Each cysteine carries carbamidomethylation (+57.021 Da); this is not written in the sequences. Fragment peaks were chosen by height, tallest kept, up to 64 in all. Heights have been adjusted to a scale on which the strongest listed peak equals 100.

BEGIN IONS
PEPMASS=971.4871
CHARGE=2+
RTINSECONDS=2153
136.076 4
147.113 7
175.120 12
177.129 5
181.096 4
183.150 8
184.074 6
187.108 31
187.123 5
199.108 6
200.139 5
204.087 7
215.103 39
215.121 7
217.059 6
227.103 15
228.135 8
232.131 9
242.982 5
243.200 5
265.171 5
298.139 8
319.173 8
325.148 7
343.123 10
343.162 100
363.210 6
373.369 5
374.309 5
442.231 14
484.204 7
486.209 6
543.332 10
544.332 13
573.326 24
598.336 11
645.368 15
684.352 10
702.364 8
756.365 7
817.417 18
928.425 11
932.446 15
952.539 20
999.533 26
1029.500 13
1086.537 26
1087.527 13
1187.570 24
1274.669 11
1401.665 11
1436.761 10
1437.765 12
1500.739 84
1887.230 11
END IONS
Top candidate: DVQVPETSSPTVEPTVEK (highly likely)
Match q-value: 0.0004
Precursor neutral mass: 1940.960 Da
Order taken from the database: D1-V2, P5-S9, P10-V12, P14-E17
Labelled peaks: y1 = 147.113 | y5 = 573.326 | y6 = 702.364 | y9 = 999.533 | y14 = 1500.739 | b2 = 215.103 | b3 = 343.162 | b4 = 442.231 | y6-H2O = 684.352 | b3-H2O = 325.148 | a2 = 187.108 | internal PT-H2O = 181.096 | internal PT = 199.108 | internal VQ-CO = 200.139 | internal PE = 227.103 | internal VQ = 228.135

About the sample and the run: The digest was prepared with trypsin. Fragmented by HCD.